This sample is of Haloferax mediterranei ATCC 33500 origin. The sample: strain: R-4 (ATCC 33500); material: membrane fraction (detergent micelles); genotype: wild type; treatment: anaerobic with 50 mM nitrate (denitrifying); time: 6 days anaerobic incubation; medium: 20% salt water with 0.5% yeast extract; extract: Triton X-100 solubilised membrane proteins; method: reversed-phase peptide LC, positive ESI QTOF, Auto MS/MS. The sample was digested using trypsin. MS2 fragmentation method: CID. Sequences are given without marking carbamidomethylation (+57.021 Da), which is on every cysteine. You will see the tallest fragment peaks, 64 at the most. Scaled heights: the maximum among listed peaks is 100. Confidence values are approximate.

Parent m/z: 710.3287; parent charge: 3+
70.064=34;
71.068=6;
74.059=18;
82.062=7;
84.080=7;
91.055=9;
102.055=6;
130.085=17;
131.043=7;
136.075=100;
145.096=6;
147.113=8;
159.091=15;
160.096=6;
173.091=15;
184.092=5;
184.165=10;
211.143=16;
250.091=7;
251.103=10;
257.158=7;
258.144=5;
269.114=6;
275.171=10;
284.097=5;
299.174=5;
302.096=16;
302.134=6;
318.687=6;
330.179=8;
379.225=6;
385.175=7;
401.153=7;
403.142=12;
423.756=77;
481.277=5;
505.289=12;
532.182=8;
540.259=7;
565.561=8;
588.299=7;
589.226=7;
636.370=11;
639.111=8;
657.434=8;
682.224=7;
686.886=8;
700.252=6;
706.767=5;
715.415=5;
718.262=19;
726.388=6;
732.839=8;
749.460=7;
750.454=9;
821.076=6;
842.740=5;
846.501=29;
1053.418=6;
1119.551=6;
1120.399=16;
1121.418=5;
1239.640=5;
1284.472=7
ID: TADDWETADDYPLTFIQK
Reliability: very strong
Other contenders: none
Elemental formula: C96H137N21O34
Precursor mass error: +0.3 ppm
Bonds covered: 11 of 17
Peak assignments:
70.064: Imm-P
71.068: Imm-P M+1
74.059: y1 2+
84.080: Imm-K-NH3
102.055: Imm-E
130.085: y1-NH3
136.075: Imm-Y
145.096: a2
147.113: y1
159.091: Imm-W
173.091: b2
211.143: int PL
257.158: y2-H2O
258.144: y2-NH3
275.171: y2
302.096: int ADD
302.134: int ETA
318.687: y5 2+
403.142: b4
423.756: y7 2+
505.289: y8 2+
589.226: b5
636.370: y5
700.252: b6-H2O
718.262: b6
749.460: y6
846.501: y7
1120.399: b10
1239.640: y10